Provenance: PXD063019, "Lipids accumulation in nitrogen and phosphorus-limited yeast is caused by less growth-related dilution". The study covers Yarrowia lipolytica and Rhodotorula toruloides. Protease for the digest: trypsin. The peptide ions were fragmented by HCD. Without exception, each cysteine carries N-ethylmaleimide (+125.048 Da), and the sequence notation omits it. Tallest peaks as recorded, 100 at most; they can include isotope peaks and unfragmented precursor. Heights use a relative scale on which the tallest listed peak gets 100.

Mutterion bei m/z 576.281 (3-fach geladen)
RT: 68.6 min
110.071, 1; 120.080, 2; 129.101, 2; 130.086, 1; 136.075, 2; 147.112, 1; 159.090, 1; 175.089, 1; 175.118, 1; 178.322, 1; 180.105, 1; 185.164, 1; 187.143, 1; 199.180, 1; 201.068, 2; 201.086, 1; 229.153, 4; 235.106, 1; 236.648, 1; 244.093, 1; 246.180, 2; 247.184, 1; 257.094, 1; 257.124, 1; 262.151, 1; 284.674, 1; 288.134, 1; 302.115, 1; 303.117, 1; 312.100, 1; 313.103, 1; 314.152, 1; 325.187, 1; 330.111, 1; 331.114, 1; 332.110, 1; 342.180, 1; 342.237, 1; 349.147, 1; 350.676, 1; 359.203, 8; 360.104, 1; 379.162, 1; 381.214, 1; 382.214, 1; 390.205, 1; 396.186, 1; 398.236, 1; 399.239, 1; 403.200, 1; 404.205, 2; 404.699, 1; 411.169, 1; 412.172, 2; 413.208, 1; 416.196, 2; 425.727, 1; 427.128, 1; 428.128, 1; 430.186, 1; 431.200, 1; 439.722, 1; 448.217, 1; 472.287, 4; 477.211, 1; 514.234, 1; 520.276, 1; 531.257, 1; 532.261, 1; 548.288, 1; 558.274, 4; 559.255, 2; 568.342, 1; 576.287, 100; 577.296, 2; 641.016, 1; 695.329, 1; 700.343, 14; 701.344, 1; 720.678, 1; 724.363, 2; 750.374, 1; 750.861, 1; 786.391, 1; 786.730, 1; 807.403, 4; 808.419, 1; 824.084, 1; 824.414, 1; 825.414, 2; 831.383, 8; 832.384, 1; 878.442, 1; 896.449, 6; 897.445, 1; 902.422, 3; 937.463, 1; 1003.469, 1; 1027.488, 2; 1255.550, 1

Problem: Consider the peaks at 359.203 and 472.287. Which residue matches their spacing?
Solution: Subtraction gives 113.084, which matches the residue mass of leucine or isoleucine (L/I) (113.084).

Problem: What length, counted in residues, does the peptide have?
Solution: 14 residues.

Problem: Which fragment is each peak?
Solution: y1 +R 175.118, y2 +S 262.151, y3 +P 359.203, y3^2 180.105, y4 +L 472.287, y4^2 236.648, y5 +C 700.343, y5^2 350.676, y6 +M 831.383, y6^2 416.196, y7 +A 902.422, y8 +T 1003.469, b4 520.276, b6 +GF 724.363, b7 +T 825.414, b7^2 413.208, b8 +A 896.449, b9 +M 1027.488, b10 +C 1255.550, y3-NH3 342.180, b3-H2O 403.200, b7-H2O 807.403, b7-H2O^2 404.205, b7-NH3^2 404.699, b8-H2O 878.442, b8-H2O^2 439.722, MC-CO internal 332.110, MC internal 360.104, immonium F 120.080, immonium Y 136.075, y5 M+1 701.344, y6 M+1 832.384, b8 M+1 897.445

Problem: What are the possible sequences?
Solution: KYEVGFTAMCLPSR
Est. probability: 99%